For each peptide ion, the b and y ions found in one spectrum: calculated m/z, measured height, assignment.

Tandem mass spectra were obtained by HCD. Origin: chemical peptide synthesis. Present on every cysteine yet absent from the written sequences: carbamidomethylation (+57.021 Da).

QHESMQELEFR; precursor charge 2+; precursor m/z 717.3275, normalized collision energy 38
175.119 ... 60 (y1)
266.125 ... 22 (b2)
322.187 ... 100 (y2)
395.167 ... 10 (b3)
451.230 ... 16 (y3)
564.314 ... 36 (y4)
613.240 ... 2 (b5)
653.298 ... 6 (y10++)
693.357 ... 22 (y5)
821.415 ... 36 (y6)
952.456 ... 32 (y7)
1039.488 ... 100 (y8)
1168.530 ... 92 (y9)

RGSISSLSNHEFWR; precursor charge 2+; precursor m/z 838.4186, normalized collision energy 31
175.119 ... 100 (y1)
508.267 ... 50 (y3)
584.789 ... 100 (b11++)
658.323 ... 50 (b12++)

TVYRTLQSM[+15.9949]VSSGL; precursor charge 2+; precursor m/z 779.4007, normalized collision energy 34
132.102 ... 34 (y1)
189.123 ... 74 (y2)
201.123 ... 46 (b2)
276.155 ... 34 (y3)
363.187 ... 19 (y4)
364.187 ... 3 (b3)
431.743 ... 10 (b7++)
462.256 ... 6 (y5)
475.259 ... 23 (b8++)
520.288 ... 19 (b4)
548.776 ... 10 (b9++)
598.311 ... 3 (b10++)
621.336 ... 12 (b5)
641.827 ... 4 (b11++)
734.420 ... 41 (b6)
862.478 ... 100 (b7)
949.510 ... 40 (b8)
1096.546 ... 63 (b9)
1194.615 ... 3 (y11)
1195.614 ... 24 (b10)
1282.646 ... 17 (b11)
1357.678 ... 7 (y12)
1426.699 ... 5 (b13)

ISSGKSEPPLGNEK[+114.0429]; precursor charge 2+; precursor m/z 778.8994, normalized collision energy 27
261.156 ... 27 (y1)
390.198 ... 7 (y2)
504.241 ... 9 (y3)
560.304 ... 7 (b6)
561.263 ... 17 (y4)
635.325 ... 6 (y11++)
678.841 ... 15 (y12++)
689.346 ... 63 (b7)
722.357 ... 28 (y13++)
771.400 ... 14 (y6)
786.399 ... 9 (b8)
868.452 ... 100 (y7)
996.536 ... 19 (b10)
1053.557 ... 6 (b11)
1084.527 ... 7 (y9)
1167.600 ... 9 (b12)
1296.643 ... 18 (b13)

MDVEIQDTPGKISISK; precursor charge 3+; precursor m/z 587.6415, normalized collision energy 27
147.113 ... 13 (y1)
234.145 ... 14 (y2)
247.075 ... 87 (b2)
346.143 ... 21 (b3)
347.229 ... 2 (y3)
415.261 ... 15 (y8++)
434.261 ... 8 (y4)
465.785 ... 13 (y9++)
475.186 ... 15 (b4)
523.298 ... 8 (y10++)
547.345 ... 6 (y5)
587.327 ... 67 (y11++)
643.869 ... 79 (y12++)
708.391 ... 91 (y13++)
732.461 ... 2 (y7)
757.925 ... 100 (y14++)
815.438 ... 97 (y15++)
829.514 ... 34 (y8)
831.355 ... 2 (b7)
930.562 ... 11 (y9)
1045.589 ... 19 (y10)
1173.647 ... 11 (y11)
1286.731 ... 2 (y12)

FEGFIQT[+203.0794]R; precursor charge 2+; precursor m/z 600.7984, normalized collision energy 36
175.119 ... 52 (y1)
277.118 ... 54 (b2)
334.140 ... 48 (b3)
479.246 ... 6 (y2)
481.208 ... 21 (b4)
594.292 ... 6 (b5)
607.305 ... 22 (y3)
720.389 ... 30 (y4)
867.457 ... 9 (y5)
924.479 ... 100 (y6)
1053.521 ... 9 (y7)